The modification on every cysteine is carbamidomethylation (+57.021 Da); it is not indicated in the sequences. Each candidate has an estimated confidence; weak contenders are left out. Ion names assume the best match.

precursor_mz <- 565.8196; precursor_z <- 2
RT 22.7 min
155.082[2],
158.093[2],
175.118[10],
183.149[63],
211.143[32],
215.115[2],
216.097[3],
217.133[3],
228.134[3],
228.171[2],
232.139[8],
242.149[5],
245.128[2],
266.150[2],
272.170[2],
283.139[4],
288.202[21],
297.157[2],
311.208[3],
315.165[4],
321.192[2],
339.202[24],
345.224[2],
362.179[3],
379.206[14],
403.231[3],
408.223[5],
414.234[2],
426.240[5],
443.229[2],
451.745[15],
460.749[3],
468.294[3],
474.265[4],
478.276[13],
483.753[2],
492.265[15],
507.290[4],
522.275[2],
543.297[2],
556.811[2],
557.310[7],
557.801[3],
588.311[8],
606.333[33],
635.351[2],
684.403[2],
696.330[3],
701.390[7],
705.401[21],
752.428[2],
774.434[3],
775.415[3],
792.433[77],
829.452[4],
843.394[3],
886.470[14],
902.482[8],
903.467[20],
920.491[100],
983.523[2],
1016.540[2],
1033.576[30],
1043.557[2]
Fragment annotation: 175.118 -> y1 +R; 232.139 -> y2 +G; 379.206 -> y3 +F; 478.276 -> y4 +V; 606.333 -> y5 +Q; 705.401 -> y6 +V; 792.433 -> y7 +S; 920.491 -> y8 +Q; 460.749 -> y8^2; 1033.576 -> y9 +L; 211.143 -> b2 +PL; 339.202 -> b3 +Q; 752.428 -> b7; 158.093 -> y1-NH3; 215.115 -> y2-NH3; 362.179 -> y3-NH3; 902.482 -> y8-H2O; 903.467 -> y8-NH3; 451.745 -> y8-H2O^2; 1016.540 -> y9-NH3; 321.192 -> b3-H2O; 408.223 -> b4-H2O; 507.290 -> b5-H2O; 635.351 -> b6-H2O; 183.149 -> a2; 311.208 -> a3; 556.811 -> parent-H2O^2; 557.310 -> parent-NH3^2; 216.097 -> internal QS; 228.134 -> internal VQ; 242.149 -> internal LQ; 297.157 -> internal QSV-H2O; 315.165 -> internal QSV; 414.234 -> internal SVQV
Peptide matches:
* PLQSVQVFGR	99%
Modified residues: none
Molecular formula: C51H83N15O14
Monoisotopic mass: 1129.6244 Da
Explained intensity: 80%
Protein: Small ribosomal subunit protein uS9 (RPS16, P62249)
Position in protein: 6-15
Species: Homo sapiens
Precursor neutral mass: 1129.625 Da
Order not fixed by the main ion series: none

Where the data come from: organism=Homo sapiens. Protein amino groups acetylated, ubiquitin removed by USP2 catalytic core, freed lysine amines chemically tagged; ubiquitinated peptides isolated by COFRADIC fractionation; LC-MS/MS on Q Exactive. Recorded for this sample: run type: fraction series; strain: Jurkat; material: cell lysate; extract: ubiquitinated peptides (COFRADIC enrichment); method: Q Exactive. Note that fragmentation was by HCD.